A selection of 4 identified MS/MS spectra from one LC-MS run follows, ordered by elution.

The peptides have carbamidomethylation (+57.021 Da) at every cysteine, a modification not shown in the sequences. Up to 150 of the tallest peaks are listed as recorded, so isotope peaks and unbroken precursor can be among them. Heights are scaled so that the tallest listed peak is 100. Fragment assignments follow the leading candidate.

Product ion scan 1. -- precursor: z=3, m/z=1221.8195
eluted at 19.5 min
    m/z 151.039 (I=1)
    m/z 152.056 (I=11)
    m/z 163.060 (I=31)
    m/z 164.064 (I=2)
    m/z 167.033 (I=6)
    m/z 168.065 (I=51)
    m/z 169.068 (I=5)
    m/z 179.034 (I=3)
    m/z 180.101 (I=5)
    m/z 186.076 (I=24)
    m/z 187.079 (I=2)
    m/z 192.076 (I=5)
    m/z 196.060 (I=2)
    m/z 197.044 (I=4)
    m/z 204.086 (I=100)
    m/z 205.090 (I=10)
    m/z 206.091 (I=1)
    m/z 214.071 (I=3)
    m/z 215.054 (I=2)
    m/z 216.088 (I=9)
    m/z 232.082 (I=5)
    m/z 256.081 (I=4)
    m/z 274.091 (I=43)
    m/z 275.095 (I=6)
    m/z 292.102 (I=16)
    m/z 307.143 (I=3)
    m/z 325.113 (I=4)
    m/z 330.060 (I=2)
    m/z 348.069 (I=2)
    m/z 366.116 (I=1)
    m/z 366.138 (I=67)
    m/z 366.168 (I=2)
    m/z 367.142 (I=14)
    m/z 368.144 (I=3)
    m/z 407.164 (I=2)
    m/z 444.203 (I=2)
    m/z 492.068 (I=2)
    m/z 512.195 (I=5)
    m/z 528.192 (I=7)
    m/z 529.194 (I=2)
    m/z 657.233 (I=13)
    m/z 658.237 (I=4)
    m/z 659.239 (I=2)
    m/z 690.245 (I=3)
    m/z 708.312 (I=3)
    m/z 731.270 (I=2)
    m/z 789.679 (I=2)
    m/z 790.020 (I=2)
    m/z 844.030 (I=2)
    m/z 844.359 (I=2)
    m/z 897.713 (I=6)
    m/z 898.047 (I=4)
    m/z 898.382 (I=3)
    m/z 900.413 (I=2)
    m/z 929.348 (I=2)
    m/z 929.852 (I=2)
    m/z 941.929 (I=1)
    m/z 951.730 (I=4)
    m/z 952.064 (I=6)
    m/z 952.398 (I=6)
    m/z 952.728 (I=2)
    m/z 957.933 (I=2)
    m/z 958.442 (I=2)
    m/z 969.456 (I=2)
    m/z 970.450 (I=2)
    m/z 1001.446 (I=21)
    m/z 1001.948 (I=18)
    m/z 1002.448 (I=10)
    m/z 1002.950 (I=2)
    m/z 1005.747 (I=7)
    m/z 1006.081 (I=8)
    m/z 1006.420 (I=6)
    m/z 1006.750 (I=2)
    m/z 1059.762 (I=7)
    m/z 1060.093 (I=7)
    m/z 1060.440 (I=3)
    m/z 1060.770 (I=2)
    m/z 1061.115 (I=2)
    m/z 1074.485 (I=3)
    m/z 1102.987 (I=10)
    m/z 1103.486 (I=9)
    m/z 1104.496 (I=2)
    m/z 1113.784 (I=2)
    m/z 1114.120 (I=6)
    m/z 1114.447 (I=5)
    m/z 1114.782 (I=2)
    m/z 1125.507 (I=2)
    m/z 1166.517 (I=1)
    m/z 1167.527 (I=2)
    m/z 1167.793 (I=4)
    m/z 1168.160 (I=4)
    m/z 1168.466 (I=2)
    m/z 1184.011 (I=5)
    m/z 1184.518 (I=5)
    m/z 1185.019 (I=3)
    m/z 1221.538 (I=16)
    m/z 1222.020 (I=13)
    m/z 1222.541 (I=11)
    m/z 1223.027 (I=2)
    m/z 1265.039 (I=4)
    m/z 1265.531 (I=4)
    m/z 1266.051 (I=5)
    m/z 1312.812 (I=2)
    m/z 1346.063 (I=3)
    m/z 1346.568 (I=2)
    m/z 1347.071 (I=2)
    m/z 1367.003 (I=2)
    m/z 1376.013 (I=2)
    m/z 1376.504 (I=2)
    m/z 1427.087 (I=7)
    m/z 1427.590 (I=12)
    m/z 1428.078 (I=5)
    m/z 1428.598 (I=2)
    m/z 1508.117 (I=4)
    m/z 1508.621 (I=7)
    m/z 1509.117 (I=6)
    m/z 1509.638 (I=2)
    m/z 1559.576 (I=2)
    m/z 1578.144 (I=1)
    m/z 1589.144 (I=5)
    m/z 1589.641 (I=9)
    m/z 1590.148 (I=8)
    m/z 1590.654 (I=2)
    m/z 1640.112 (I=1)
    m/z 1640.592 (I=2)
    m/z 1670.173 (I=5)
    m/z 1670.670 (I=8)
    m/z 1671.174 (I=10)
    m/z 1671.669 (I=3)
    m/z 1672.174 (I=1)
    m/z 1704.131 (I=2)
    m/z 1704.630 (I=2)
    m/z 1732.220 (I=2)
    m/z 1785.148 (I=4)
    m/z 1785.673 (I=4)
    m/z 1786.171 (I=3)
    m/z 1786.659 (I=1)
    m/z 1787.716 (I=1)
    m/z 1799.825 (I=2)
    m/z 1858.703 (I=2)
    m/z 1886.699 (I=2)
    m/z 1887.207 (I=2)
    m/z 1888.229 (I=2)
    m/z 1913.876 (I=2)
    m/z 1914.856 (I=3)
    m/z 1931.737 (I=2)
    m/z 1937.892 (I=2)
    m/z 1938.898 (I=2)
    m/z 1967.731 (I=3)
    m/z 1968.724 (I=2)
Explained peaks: 168.065 = HexNAc-2H2O oxonium; 169.068 = HexNAc-2H2O oxonium M+1; 186.076 = HexNAc-H2O oxonium; 187.079 = HexNAc-H2O oxonium M+1; 204.086 = HexNAc oxonium; 205.090 = HexNAc oxonium M+1; 206.091 = HexNAc oxonium M+2; 307.143 = y2; 366.138 = HexHexNAc oxonium; 367.142 = HexHexNAc oxonium M+1; 368.144 = HexHexNAc oxonium M+2; 444.203 = y3; 528.192 = Hex2HexNAc oxonium; 529.194 = Hex2HexNAc oxonium M+1; 708.312 = y5; 789.679 = Y3(3+); 790.020 = Y3(3+) M+1; 897.713 = Y5(3+); 898.047 = Y5(3+) M+1; 898.382 = Y5(3+) M+2; 1001.446 = Y1(2+); 1001.948 = Y1(2+) M+1; 1002.448 = Y1(2+) M+2; 1002.950 = Y1(2+) M+3; 1074.485 = b10-17; 1102.987 = Y2(2+); 1103.486 = Y2(2+) M+1; 1184.011 = Y3(2+); 1184.518 = Y3(2+) M+1; 1185.019 = Y3(2+) M+2; 1265.039 = Y4(2+); 1265.531 = Y4(2+) M+1; 1346.063 = Y5(2+); 1346.568 = Y5(2+) M+1; 1347.071 = Y5(2+) M+2
Putative peptide: LM[+15.9949]STEASQNITYHCK carrying about 1865 Da of N-glycan of unsettled composition
Confidence: highly likely
Observed mass: 3662.437 Da

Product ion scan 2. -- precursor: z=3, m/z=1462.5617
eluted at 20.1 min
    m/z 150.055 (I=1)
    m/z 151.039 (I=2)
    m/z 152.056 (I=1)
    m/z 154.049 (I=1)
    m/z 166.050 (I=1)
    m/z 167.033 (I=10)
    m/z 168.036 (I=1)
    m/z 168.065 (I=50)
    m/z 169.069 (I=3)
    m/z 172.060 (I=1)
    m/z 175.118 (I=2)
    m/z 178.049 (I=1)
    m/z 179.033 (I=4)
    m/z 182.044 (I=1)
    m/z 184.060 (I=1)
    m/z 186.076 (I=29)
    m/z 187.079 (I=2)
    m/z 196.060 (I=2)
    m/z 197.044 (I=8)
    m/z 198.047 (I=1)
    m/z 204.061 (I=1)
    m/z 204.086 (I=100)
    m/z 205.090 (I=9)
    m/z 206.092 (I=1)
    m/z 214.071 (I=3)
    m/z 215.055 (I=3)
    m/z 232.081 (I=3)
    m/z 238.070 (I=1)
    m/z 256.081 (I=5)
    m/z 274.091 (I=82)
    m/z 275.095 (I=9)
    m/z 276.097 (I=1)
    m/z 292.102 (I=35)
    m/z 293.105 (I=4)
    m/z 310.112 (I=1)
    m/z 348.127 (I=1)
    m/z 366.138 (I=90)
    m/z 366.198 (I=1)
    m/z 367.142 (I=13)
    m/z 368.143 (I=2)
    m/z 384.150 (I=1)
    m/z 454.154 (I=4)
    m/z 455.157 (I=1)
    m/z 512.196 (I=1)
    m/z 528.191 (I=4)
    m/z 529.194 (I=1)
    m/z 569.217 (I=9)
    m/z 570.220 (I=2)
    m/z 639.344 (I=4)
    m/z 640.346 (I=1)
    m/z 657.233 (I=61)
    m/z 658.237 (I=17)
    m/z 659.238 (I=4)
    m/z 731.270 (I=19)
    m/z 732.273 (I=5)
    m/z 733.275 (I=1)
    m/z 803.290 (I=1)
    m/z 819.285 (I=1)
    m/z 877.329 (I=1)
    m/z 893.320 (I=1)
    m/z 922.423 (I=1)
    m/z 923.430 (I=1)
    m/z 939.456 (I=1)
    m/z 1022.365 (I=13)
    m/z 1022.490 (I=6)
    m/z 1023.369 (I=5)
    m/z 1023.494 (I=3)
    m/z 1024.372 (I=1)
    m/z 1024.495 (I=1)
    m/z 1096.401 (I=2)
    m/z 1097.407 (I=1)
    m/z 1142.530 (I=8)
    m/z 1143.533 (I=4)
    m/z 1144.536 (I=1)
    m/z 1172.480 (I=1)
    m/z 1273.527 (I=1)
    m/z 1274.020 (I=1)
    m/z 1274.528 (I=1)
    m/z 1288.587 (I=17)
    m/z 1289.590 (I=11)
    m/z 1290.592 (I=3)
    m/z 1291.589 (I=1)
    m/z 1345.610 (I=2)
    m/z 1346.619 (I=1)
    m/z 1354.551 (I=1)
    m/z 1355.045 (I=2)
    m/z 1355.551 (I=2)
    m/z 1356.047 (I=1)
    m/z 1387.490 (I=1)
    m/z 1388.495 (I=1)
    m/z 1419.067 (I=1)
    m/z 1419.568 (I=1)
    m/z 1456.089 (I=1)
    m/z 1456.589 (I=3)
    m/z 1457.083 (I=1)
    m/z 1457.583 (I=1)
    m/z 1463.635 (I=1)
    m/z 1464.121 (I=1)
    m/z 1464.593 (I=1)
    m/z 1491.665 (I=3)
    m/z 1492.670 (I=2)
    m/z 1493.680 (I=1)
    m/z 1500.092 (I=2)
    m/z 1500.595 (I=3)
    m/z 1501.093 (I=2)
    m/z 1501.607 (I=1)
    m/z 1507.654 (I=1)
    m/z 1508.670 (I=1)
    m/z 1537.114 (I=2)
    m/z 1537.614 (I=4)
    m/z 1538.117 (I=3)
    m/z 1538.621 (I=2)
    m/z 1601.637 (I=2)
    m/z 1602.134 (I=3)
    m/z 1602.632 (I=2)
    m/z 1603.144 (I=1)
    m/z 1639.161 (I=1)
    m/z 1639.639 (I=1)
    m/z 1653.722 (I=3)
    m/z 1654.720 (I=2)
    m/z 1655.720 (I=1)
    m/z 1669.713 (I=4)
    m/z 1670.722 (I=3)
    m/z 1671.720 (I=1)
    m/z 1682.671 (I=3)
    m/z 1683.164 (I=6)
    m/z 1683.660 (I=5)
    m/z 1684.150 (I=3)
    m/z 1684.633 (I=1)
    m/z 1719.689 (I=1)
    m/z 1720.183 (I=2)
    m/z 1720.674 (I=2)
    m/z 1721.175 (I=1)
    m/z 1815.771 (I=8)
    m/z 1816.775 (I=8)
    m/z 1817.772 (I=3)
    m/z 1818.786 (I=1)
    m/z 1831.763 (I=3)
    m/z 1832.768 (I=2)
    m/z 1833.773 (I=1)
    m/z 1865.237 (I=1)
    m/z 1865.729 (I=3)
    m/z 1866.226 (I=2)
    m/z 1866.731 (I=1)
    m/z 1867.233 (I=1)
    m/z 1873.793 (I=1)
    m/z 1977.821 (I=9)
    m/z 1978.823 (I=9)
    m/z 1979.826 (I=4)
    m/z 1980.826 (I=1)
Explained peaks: 168.065 = HexNAc-2H2O oxonium; 169.069 = HexNAc-2H2O oxonium M+1; 175.118 = y1; 186.076 = HexNAc-H2O oxonium; 187.079 = HexNAc-H2O oxonium M+1; 204.086 = HexNAc oxonium; 205.090 = HexNAc oxonium M+1; 206.092 = HexNAc oxonium M+2; 274.091 = NeuAc-H2O oxonium; 275.095 = NeuAc-H2O oxonium M+1; 276.097 = NeuAc-H2O oxonium M+2; 292.102 = NeuAc oxonium; 293.105 = NeuAc oxonium M+1; 366.138 = HexHexNAc oxonium; 367.142 = HexHexNAc oxonium M+1; 368.143 = HexHexNAc oxonium M+2; 384.150 = b4-18; 528.191 = Hex2HexNAc oxonium; 529.194 = Hex2HexNAc oxonium M+1; 639.344 = y5; 640.346 = y5 M+1; 657.233 = HexHexNAcNeuAc oxonium; 658.237 = HexHexNAcNeuAc oxonium M+1; 659.238 = HexHexNAcNeuAc oxonium M+2; 939.456 = Y0; 1142.530 = Y1; 1143.533 = Y1 M+1; 1144.536 = Y1 M+2; 1288.587 = Y1+Fuc; 1289.590 = Y1+Fuc M+1; 1290.592 = Y1+Fuc M+2; 1291.589 = Y1+Fuc M+3; 1345.610 = Y2; 1346.619 = Y2 M+1; 1491.665 = Y2+Fuc; 1492.670 = Y2+Fuc M+1; 1493.680 = Y2+Fuc M+2; 1507.654 = Y3; 1508.670 = Y3 M+1; 1669.713 = Y4; 1670.722 = Y4 M+1; 1671.720 = Y4 M+2; 1831.763 = Y5; 1832.768 = Y5 M+1; 1833.773 = Y5 M+2
Putative peptide: ANDTSYIR plus an N-glycan near 3446 Da; its composition is open
Confidence: highly likely
Observed mass: 4384.663 Da

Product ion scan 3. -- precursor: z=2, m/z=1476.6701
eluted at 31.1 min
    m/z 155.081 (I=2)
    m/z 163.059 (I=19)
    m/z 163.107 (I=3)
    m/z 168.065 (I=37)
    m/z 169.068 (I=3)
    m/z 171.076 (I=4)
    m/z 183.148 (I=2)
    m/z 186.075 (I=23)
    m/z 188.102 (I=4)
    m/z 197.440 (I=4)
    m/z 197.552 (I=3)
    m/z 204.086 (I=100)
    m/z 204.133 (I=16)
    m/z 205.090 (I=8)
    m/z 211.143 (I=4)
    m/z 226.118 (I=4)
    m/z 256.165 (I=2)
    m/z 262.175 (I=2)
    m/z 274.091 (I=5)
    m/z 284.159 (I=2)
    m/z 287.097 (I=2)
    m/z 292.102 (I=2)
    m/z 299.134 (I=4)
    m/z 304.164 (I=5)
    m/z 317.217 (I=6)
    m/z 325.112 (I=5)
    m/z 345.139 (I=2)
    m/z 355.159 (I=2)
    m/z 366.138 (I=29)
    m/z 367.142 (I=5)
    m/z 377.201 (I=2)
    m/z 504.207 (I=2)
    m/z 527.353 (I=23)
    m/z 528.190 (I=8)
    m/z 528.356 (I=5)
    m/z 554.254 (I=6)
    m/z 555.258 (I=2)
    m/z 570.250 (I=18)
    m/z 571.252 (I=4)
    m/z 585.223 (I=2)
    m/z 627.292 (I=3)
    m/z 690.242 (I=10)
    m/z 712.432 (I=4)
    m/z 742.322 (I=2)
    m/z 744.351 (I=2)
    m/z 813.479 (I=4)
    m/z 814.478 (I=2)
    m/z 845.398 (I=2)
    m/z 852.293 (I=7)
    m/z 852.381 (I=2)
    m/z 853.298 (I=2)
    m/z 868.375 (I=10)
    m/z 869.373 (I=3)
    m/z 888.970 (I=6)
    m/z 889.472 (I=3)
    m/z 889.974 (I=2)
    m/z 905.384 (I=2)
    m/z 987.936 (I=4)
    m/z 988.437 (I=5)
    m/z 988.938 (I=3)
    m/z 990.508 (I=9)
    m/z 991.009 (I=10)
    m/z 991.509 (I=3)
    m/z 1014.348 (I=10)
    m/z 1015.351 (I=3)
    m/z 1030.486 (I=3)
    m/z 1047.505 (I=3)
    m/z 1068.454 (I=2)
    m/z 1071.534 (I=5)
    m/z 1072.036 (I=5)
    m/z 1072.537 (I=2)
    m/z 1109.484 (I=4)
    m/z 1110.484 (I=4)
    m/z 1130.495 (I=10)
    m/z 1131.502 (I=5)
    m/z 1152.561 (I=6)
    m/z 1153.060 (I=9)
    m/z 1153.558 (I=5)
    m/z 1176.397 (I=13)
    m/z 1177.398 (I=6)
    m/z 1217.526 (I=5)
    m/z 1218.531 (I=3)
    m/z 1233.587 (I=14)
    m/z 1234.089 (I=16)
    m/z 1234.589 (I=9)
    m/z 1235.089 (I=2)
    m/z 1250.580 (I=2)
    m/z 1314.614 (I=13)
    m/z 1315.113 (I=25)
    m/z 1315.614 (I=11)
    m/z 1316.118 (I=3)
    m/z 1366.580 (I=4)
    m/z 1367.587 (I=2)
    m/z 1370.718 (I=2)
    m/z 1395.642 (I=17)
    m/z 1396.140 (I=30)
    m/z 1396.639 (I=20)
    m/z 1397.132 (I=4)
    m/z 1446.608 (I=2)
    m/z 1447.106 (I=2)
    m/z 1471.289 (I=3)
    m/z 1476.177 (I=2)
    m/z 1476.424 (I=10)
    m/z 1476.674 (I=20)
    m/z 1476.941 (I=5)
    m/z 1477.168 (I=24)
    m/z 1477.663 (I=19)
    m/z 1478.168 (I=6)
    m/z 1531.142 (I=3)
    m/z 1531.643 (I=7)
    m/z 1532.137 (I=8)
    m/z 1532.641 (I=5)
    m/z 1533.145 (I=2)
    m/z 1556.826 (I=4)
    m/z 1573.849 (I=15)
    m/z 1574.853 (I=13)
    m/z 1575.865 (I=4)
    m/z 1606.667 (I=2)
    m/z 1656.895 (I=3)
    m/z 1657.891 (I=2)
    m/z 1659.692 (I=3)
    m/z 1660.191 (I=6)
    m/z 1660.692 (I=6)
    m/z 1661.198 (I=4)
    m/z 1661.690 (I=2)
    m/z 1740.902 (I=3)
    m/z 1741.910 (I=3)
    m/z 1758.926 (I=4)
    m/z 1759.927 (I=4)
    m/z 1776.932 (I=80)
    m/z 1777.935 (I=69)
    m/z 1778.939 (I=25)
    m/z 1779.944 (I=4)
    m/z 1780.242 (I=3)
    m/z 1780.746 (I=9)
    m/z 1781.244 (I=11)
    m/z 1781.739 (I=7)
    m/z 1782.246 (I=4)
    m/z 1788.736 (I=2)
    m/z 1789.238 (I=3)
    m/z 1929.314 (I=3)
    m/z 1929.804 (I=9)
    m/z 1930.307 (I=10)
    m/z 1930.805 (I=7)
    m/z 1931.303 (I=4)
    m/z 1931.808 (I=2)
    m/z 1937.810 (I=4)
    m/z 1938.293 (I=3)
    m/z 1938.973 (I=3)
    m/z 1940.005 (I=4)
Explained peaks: 168.065 = HexNAc-2H2O oxonium; 169.068 = HexNAc-2H2O oxonium M+1; 183.148 = PL-28 internal; 186.075 = HexNAc-H2O oxonium; 204.086 = HexNAc oxonium; 204.133 = y2; 205.090 = HexNAc oxonium M+1; 211.143 = PL internal; 226.118 = QP internal; 304.164 = b3; 317.217 = y3; 345.139 = TNE internal; 366.138 = HexHexNAc oxonium; 367.142 = HexHexNAc oxonium M+1; 527.353 = y5; 528.190 = Hex2HexNAc oxonium; 528.356 = y5 M+1; 712.432 = y7; 744.351 = b7-17; 813.479 = y8; 814.478 = y8 M+1; 845.398 = b8-17; 888.970 = Y1(2+); 889.472 = Y1(2+) M+1; 889.974 = Y1(2+) M+2; 990.508 = Y2(2+); 991.009 = Y2(2+) M+1; 991.509 = Y2(2+) M+2; 1030.486 = b10-17; 1047.505 = b10; 1071.534 = Y3(2+); 1072.036 = Y3(2+) M+1; 1072.537 = Y3(2+) M+2; 1152.561 = Y4(2+); 1153.060 = Y4(2+) M+1; 1153.558 = Y4(2+) M+2; 1233.587 = Y5(2+); 1234.089 = Y5(2+) M+1; 1234.589 = Y5(2+) M+2; 1235.089 = Y5(2+) M+3; 1370.718 = b13; 1573.849 = Y0; 1574.853 = Y0 M+1; 1575.865 = Y0 M+2; 1776.932 = Y1; 1777.935 = Y1 M+1; 1778.939 = Y1 M+2; 1779.944 = Y1 M+3
Putative peptide: GVFITNETGQPLIGK plus an N-glycan near 1378 Da; its composition is open
Confidence: highly likely
Observed mass: 2951.326 Da

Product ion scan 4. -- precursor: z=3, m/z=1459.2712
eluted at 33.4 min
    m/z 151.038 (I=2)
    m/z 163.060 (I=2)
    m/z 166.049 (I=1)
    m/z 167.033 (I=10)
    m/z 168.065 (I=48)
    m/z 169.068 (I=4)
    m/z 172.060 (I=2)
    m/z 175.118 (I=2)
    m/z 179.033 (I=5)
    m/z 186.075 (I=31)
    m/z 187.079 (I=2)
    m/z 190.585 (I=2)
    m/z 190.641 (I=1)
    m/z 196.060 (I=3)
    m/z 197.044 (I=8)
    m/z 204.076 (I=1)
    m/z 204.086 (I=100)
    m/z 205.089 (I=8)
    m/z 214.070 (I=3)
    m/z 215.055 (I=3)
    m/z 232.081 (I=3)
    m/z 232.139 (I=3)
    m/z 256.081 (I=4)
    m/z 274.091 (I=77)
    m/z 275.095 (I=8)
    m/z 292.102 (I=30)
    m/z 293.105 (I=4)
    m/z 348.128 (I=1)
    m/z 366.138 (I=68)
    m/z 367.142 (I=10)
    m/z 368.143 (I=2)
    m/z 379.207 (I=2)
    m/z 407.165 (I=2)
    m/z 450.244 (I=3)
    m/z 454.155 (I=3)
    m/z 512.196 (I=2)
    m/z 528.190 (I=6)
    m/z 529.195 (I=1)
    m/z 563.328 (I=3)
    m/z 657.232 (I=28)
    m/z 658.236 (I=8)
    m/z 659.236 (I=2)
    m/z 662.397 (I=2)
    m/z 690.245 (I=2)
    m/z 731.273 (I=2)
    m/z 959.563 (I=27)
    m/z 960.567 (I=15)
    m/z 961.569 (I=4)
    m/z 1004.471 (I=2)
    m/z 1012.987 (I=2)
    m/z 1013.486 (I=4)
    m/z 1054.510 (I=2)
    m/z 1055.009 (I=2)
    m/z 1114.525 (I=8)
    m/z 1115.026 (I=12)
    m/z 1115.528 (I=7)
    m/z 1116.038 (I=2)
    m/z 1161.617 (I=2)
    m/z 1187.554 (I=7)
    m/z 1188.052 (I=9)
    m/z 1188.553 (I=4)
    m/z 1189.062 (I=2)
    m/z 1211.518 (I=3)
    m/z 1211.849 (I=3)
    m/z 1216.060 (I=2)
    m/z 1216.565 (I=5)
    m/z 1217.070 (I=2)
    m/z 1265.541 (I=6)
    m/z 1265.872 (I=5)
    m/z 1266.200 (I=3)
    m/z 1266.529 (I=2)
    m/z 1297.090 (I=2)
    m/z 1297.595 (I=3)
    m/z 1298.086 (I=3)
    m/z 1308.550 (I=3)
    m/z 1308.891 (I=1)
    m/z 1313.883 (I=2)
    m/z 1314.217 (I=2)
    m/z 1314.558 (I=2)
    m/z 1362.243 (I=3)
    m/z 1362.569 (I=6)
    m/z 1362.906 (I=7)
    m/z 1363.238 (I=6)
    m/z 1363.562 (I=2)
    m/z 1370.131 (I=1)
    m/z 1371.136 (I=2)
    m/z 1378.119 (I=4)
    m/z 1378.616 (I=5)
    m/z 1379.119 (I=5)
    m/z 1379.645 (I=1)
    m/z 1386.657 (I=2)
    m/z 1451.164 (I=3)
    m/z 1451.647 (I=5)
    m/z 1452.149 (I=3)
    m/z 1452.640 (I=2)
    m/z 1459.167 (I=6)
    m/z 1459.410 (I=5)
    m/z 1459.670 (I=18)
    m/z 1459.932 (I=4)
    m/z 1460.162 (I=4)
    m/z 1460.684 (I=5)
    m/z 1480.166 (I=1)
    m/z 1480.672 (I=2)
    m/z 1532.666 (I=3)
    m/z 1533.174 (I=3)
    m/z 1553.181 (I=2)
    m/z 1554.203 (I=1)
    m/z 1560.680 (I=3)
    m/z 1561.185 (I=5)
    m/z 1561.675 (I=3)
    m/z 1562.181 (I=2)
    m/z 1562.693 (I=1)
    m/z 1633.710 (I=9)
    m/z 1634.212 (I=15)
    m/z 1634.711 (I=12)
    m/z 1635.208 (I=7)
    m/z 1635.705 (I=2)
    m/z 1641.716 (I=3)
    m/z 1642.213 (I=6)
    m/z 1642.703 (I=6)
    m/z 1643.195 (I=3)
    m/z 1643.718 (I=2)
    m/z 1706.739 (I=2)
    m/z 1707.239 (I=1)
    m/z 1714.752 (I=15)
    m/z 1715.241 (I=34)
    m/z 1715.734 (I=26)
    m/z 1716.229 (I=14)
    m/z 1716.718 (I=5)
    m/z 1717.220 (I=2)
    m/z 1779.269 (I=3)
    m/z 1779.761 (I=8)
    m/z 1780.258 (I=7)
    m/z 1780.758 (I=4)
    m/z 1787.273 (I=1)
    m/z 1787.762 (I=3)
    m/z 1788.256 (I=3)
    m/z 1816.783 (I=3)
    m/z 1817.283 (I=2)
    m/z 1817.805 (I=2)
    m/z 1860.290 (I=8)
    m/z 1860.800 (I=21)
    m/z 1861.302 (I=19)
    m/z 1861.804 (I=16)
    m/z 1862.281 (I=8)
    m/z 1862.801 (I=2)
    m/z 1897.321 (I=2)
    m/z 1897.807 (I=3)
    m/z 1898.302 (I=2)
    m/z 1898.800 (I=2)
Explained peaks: 168.065 = HexNAc-2H2O oxonium; 169.068 = HexNAc-2H2O oxonium M+1; 175.118 = y1; 186.075 = HexNAc-H2O oxonium; 187.079 = HexNAc-H2O oxonium M+1; 204.086 = HexNAc oxonium; 205.089 = HexNAc oxonium M+1; 232.139 = y2; 274.091 = NeuAc-H2O oxonium; 275.095 = NeuAc-H2O oxonium M+1; 292.102 = NeuAc oxonium; 293.105 = NeuAc oxonium M+1; 366.138 = HexHexNAc oxonium; 367.142 = HexHexNAc oxonium M+1; 368.143 = HexHexNAc oxonium M+2; 379.207 = y3; 450.244 = y4; 512.196 = HexHexNAcFuc oxonium; 528.190 = Hex2HexNAc oxonium; 529.195 = Hex2HexNAc oxonium M+1; 563.328 = y5; 657.232 = HexHexNAcNeuAc oxonium; 658.236 = HexHexNAcNeuAc oxonium M+1; 659.236 = HexHexNAcNeuAc oxonium M+2; 662.397 = y6; 959.563 = y9; 960.567 = y9 M+1; 961.569 = y9 M+2; 1012.987 = Y0(2+); 1013.486 = Y0(2+) M+1; 1114.525 = Y1(2+); 1115.026 = Y1(2+) M+1; 1115.528 = Y1(2+) M+2; 1116.038 = Y1(2+) M+3; 1161.617 = y11; 1187.554 = Y1+Fuc(2+); 1188.052 = Y1+Fuc(2+) M+1; 1188.553 = Y1+Fuc(2+) M+2; 1189.062 = Y1+Fuc(2+) M+3; 1216.060 = Y2(2+); 1216.565 = Y2(2+) M+1; 1217.070 = Y2(2+) M+2; 1297.090 = Y3(2+); 1297.595 = Y3(2+) M+1; 1298.086 = Y3(2+) M+2; 1378.119 = Y4(2+); 1378.616 = Y4(2+) M+1; 1379.119 = Y4(2+) M+2
Putative peptide: SSCGKEN[+2350.8304]TSDPSLVIAFGR
Confidence: highly likely
Formula: C174H283N31O96S; Monoisotopic mass: 4374.7937 Da; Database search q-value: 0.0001; Observed mass: 4374.792 Da

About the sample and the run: Digestion was done with trypsin. Precursor fragmentation: HCD.